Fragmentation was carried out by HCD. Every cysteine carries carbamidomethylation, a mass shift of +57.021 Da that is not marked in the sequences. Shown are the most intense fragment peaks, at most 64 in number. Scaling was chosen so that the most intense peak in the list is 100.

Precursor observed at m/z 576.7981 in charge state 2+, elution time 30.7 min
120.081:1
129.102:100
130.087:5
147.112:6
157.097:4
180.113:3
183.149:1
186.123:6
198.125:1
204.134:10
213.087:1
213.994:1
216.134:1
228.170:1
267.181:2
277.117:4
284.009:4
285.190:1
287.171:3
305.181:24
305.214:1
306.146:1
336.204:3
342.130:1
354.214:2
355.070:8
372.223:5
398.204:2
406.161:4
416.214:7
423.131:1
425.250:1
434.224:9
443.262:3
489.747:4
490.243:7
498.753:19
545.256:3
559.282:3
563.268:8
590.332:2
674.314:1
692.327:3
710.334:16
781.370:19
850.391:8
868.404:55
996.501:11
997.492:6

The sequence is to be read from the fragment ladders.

The precursor's neutral mass is 1151.582 Da, given m/z 576.7981 and charge 2+.

y series, read from the C-terminus, beginning at water plus a proton (19.018):
y1 147.112: +128.094 = K
y2 204.134: +57.022 = G
y3 305.181: +101.047 = T
y4 434.224: +129.043 = E
y5 563.268: +129.044 = E
y6 710.334: +147.066 = F
y7 781.370: +71.036 = A
y8 868.404: +87.034 = S
y9 996.501: +128.097 = K
What is left from the last y ion to MH+: 156.09 = a gap, perhaps R, or G + V

For the b series, read from the N-terminus and start from a proton (1.007):
b(n) 157.097: +156.090 = a gap, perhaps R, or G + V
b(n) 285.190: +128.093 = K
b(n) 372.223: +87.033 = S
b(n) 443.262: +71.039 = A
b(n) 590.332: +147.070 = F

So far the sequence reads <156.090>KSAFEETGK, with masses in place of the unread parts.

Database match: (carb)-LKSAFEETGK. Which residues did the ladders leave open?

The gap of 156.090 is (carb)-L, calculated 156.090.
Calculated mass 1151.582 Da; observed 1151.582 Da.

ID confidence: near certain
Explained peaks: 147.112 = y1, 204.134 = y2, 305.181 = y3, 434.224 = y4, 563.268 = y5, 710.334 = y6, 781.370 = y7, 868.404 = y8, 996.501 = y9, 498.753 = y9 2+, 157.097 = b1, 285.190 = b2, 372.223 = b3, 443.262 = b4, 590.332 = b5, 130.087 = y1-NH3, 186.123 = y2-H2O, 287.171 = y3-H2O, 416.214 = y4-H2O, 545.256 = y5-H2O, 692.327 = y6-H2O, 850.391 = y8-H2O, 489.747 = y9-H2O 2+, 490.243 = y9-NH3 2+, 267.181 = b2-H2O, 354.214 = b3-H2O, 425.250 = b4-H2O, 129.102 = a1, 198.125 = int(KS-H2O), 216.134 = int(KS), 277.117 = int(FE), 306.146 = int(SAF), 406.161 = int(FEE), 120.081 = Imm-F